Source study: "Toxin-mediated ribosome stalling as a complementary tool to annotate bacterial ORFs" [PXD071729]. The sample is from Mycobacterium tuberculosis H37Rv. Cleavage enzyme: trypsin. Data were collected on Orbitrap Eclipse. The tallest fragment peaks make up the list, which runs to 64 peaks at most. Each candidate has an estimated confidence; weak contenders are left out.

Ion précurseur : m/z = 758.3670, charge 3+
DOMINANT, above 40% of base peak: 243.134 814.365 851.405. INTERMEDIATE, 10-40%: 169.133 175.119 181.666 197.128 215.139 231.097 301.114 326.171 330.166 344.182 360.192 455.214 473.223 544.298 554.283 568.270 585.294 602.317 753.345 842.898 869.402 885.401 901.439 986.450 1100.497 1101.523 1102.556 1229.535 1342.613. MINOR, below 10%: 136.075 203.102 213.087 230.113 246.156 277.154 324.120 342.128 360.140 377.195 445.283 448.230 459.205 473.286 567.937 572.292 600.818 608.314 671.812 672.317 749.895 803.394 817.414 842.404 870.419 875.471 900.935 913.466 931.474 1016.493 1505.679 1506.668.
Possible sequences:
1. LETEVPVYLENTAGGDHAMAR | secure, 99%
Modifications: none
Formula: C97H153N27O34S
Calculated monoisotopic mass: 2272.0794 Da
Bonds covered: 16 of 20
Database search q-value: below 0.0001
Protein: Probable endonuclease 4 (end, P9WQ13)
Taxon: Mycobacterium tuberculosis
Measured neutral mass: 2272.079 Da
Assignments:
immonium Y	136.075
internal VP-CO	169.133
y1	175.119
internal VP	197.128
internal ET-CO	203.102
internal ET-H2O	213.087
a2	215.139
internal TAG	230.113
internal ET	231.097
b2	243.134
y2	246.156
internal YL	277.154
internal AGGD	301.114
b3-H2O	326.171
internal TEV	330.166
internal ETE-H2O	342.128
b3	344.182
internal ETE	360.140
internal PVY	360.192
y3	377.195
y4	448.230
b4-H2O	455.214
internal ETEV	459.205
b4	473.223
a5	544.298
b5-H2O	554.283
y5-NH3	568.270
b5	572.292
y5	585.294
internal PVYLE	602.317
y13 2+	671.812
y13 2+ iso1	672.317
y14 2+	753.345
y8	814.365
y16-H2O 2+	842.404
y16-NH3 2+	842.898
y16 2+	851.405
y9	885.401
y17 2+	900.935
y17 2+ iso1	901.439
b8-H2O	913.466
b8	931.474
y10	986.450
y11	1100.497
y12	1229.535
y13	1342.613
y14	1505.679